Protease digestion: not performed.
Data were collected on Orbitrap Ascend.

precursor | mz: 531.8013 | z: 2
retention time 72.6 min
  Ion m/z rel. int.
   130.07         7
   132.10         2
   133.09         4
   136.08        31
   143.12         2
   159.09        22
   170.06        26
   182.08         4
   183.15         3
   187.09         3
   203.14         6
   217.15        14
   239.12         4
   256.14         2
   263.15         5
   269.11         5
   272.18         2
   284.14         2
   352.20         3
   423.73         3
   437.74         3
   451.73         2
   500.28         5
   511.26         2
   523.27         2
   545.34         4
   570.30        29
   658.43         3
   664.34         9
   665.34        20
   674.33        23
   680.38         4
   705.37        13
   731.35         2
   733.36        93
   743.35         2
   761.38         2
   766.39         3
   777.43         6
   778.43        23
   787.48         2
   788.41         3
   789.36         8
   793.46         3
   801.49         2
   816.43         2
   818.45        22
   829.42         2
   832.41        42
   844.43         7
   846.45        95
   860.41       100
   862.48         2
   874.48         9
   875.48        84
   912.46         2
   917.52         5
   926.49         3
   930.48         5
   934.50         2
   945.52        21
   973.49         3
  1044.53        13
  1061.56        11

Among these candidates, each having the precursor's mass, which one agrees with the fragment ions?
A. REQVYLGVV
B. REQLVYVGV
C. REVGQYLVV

Option C, REVGQYLVV. b and y ions with a match: 4 for A, 1 for B and 6 for C.

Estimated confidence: 95%
Annotation:
- 136.08: Y immonium
- 217.15: y2
- 423.73: b7 2+
- 570.30: b5
- 705.37: a6
- 733.36: b6
- 818.45: a7
- 829.42: b7-NH3
- 846.45: b7
- 917.52: a8
- 945.52: b8